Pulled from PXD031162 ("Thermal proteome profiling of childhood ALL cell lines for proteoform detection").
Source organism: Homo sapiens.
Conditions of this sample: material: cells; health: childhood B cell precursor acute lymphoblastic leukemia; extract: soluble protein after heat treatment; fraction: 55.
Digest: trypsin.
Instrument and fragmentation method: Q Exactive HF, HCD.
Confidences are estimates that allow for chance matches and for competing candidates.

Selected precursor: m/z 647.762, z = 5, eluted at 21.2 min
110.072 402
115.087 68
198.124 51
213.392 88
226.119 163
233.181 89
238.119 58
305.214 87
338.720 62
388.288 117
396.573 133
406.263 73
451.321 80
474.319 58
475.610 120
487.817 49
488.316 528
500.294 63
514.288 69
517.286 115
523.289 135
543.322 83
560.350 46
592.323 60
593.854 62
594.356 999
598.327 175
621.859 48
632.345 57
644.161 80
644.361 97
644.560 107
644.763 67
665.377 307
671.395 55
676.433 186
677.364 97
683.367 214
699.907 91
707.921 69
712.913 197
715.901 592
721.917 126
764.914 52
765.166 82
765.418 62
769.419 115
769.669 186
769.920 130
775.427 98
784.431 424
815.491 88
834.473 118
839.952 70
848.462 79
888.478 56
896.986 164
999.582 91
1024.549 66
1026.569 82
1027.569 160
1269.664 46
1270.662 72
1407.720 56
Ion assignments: {"110.072": "imm(H)", "198.124": "internal PQ-CO", "226.119": "internal PQ", "305.214": "tag ion", "338.720": "y3(2+)", "396.573": "b5(3+)", "406.263": "b1", "451.321": "y1", "488.316": "b3(2+)", "500.294": "y6(2+)", "523.289": "y11(3+)", "543.322": "b2", "594.356": "b5(2+)", "598.327": "y13(3+)", "621.859": "y8(2+)", "644.161": "precursor-H2O(5+)", "644.361": "precursor-NH3(5+)", "644.560": "precursor-NH3(5+) iso1", "644.763": "precursor-NH3(5+) iso2", "665.377": "y9(2+)", "671.395": "b7(2+)", "676.433": "y3", "683.367": "y16(3+)", "712.913": "b8-H2O(2+)", "715.901": "y10(2+)", "721.917": "b8(2+)", "775.427": "y11-H2O(2+)", "784.431": "y11(2+)", "834.473": "b10(2+)", "839.952": "y12-NH3(2+)", "848.462": "y12(2+)", "888.478": "y13-NH3(2+)", "896.986": "y13(2+)", "999.582": "y6", "1024.549": "y16(2+)"}
Proposed sequence: [TMTpro]-THK[TMTpro]PDPGTPQHTSSRPPEPQK[TMTpro]
Conf.: 99%
Modifications: a TMTpro tag on the N-terminus, a TMTpro tag on K3 and a TMTpro tag on K21
Molecular formula: C123[13C]21H231N35[15N]6O42
Organism: Homo sapiens
Observed mass: 3233.774 Da
Order taken from the database: P4-D5, P6-G7, S14-R15, P16-E18, P19-Q20